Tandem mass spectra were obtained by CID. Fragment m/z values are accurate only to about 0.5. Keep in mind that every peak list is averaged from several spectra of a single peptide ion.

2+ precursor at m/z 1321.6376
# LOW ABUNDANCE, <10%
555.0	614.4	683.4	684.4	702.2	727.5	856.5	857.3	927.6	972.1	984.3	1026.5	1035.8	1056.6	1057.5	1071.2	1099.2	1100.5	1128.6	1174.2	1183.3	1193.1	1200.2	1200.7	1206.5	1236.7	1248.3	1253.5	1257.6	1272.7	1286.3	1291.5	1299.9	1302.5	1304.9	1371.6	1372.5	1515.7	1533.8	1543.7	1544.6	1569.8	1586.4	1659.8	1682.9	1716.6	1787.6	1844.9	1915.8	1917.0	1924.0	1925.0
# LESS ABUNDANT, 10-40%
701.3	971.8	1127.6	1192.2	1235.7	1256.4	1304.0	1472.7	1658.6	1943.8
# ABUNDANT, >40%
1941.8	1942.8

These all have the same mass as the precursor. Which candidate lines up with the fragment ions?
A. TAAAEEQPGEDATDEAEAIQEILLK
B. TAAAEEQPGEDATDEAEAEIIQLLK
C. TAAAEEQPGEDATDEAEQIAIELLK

Option B.

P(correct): 99%
What each peak is:
614.4,y5
727.5,y6
856.5,y7
927.6,y8
1056.6,y9
1127.6,y10
1256.4,y11
1371.6,y12
1472.7,y13
1543.7,y14
1658.6,y15
1844.9,y17
1941.8,y18
971.8,y18^2+
1200.2,y22^2+
1235.7,y23^2+
701.3,b7
984.3,b10
1099.2,b11
1515.7,b15
1586.4,b16
1915.8,b19
1924.0,y18-H2O
683.4,b7-H2O
1253.5,b13-H2O
702.2,b7 iso1
1057.5,y9 iso1
1128.6,y10 iso1
1257.6,y11 iso1
1372.5,y12 iso1
1544.6,y14 iso1
1917.0,b19 iso1
1942.8,y18 iso1